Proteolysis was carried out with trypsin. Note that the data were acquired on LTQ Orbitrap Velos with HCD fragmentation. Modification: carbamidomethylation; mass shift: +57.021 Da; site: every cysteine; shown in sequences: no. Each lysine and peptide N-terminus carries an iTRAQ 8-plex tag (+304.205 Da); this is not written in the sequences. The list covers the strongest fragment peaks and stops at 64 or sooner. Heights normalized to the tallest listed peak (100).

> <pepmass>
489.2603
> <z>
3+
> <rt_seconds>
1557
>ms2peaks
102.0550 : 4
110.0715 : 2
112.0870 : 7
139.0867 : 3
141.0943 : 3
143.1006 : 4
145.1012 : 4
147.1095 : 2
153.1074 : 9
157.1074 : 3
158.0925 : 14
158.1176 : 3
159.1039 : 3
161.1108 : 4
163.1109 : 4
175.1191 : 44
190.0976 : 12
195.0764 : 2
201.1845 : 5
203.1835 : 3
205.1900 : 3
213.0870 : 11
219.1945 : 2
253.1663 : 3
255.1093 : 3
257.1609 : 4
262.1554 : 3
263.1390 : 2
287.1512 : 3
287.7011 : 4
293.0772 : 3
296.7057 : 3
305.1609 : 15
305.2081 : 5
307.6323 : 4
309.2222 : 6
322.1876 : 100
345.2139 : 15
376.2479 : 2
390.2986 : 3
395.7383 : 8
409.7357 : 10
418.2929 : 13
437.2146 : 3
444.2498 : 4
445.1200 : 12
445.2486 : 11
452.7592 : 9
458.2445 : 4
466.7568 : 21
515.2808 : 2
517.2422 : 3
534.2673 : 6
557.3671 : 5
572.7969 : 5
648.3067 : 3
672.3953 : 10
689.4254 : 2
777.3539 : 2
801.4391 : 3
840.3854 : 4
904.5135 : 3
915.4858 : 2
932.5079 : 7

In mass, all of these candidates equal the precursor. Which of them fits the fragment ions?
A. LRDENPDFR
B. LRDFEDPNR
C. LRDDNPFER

Which one? A, LRDENPDFR. b and y ions matched to peaks: 15 for A, 6 for B and 6 for C.

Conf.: very strong
Fragment matches: 175.12: y1 | 322.19: y2 | 437.21: y3 | 534.27: y4 | 648.31: y5 | 777.35: y6 | 418.29: b1 | 287.70: b2++ | 689.43: b3 | 345.21: b3++ | 409.74: b4++ | 932.51: b5 | 466.76: b5++ | 515.28: b6++ | 572.80: b7++ | 157.11: y1-H2O | 158.09: y1-NH3 | 305.16: y2-NH3 | 517.24: y4-NH3 | 557.37: b2-NH3 | 672.40: b3-NH3 | 801.44: b4-NH3 | 915.49: b5-NH3 | 458.24: b5-NH3++ | 390.30: a1 | 904.51: a5 | 213.09: internal PD | 102.06: Imm-E | 112.09: Imm-R-NH3 | 305.21: intact tag